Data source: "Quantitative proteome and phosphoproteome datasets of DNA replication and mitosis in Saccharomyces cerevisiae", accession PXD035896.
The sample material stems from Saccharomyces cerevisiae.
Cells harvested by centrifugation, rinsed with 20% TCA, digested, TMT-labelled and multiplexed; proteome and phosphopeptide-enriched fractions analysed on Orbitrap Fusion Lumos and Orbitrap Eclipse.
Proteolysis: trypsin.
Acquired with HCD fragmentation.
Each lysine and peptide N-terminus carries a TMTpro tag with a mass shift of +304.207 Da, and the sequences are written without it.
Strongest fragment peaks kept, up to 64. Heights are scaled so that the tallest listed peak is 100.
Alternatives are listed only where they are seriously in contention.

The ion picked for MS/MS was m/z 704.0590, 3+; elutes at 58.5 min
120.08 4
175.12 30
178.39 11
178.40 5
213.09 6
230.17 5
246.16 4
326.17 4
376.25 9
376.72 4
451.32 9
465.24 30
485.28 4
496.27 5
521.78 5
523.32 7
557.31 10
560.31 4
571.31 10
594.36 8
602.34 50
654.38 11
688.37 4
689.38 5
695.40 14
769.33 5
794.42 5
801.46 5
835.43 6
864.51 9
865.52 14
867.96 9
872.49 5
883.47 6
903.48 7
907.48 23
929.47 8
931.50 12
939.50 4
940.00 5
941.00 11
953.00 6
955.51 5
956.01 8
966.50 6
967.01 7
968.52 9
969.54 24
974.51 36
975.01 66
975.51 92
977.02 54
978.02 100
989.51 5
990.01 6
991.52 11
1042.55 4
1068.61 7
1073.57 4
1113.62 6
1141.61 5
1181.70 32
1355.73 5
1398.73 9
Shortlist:
1) AFATPDIVPALQSQVAR and a sodium ion in place of a proton (+21.982 Da), position not fixed by the fragments, probability 90%
Measured neutral mass: 2109.155 Da
Labelled peaks:
  175.12 y1
  246.16 y2
  560.31 y5
  688.37 y6
  801.46 y7
  872.49 y8
  969.54 y9
  485.28 y9 2+
  1068.61 y10
  1181.70 y11
  794.42 y15 2+
  867.96 y16 2+
  376.25 b1
  523.32 b2
  594.36 b3
  695.40 b4
  929.47 b6
  1042.55 b7
  1141.61 b8
  1398.73 y13-NH3
  1113.62 a8
  120.08 immonium F